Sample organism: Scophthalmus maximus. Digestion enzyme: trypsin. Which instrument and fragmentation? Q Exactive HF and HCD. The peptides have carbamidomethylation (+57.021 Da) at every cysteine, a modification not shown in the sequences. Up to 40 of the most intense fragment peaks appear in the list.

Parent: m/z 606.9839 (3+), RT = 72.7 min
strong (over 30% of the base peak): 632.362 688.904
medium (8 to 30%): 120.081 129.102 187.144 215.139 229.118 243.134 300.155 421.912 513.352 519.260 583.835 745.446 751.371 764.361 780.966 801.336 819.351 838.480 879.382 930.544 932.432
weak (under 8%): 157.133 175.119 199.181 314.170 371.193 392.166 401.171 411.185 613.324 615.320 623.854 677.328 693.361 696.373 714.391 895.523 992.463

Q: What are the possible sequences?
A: EILMQVLLDSASPM[Oxidation]QK 99%

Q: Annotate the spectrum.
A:
| m/z | ion |
|---|---|
| 519.260 | y4 |
| 677.328 | y6 |
| 764.361 | y7 |
| 879.382 | y8 |
| 992.463 | y9 |
| 243.134 | b2 |
| 615.320 | b5 |
| 714.391 | b6 |
| 129.102 | y1-H2O |
| 696.373 | b6-H2O |
| 215.139 | a2 |

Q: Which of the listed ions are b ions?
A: b2, b5 and b6.